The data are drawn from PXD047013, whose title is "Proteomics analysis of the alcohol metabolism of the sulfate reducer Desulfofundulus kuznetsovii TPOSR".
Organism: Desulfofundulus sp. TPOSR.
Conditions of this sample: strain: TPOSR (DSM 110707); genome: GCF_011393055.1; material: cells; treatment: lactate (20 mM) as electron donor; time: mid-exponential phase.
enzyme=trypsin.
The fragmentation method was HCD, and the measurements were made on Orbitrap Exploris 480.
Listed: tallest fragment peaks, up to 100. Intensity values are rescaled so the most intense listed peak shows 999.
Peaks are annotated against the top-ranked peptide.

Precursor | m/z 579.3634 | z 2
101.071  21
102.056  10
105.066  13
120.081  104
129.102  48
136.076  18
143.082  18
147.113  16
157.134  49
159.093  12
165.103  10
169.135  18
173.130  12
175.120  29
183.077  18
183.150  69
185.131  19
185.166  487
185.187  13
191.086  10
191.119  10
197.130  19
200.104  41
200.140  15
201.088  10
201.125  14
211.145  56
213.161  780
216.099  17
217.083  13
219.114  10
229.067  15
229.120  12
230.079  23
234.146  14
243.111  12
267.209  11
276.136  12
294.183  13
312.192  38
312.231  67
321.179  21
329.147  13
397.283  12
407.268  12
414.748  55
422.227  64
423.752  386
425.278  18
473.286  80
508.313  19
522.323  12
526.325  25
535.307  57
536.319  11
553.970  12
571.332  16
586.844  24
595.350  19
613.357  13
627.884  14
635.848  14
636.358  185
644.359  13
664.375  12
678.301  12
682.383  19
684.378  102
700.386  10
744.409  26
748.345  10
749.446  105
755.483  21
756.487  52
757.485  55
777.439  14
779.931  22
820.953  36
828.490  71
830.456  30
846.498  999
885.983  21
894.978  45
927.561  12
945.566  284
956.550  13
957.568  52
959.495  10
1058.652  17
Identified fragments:
y8	846.498
b2	213.161
a2	185.166
y8 2+	423.752
y9	945.566
y6	636.358
y7	749.446
y9 2+	473.286
y8-H2O	828.490
internal PL-CO	183.150
b3	312.231
y4	422.227
y5	535.307
internal PL	211.145
y8-H2O 2+	414.748
y1-H2O	129.102
internal PLT	312.192
internal PLTLT	526.325
y3	321.179
internal VP	197.130
internal VP-CO	169.135
internal PLTL	425.278
y10	1058.652
y1	147.113
y2	234.146
internal PLT-H2O	294.183
internal PLTLTS	613.357
y9-H2O	927.561
Likeliest peptide: VIVPLTLTSSK - 99%
Elemental formula: C53H96N12O16
Theoretical neutral mass: 1156.7067 Da
Intensity explained: 75%
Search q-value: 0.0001
Protein match: PQQ-like domain-containing protein (SAMN02745219_02177, A0A1M6I126)
Neutral mass: 1156.712 Da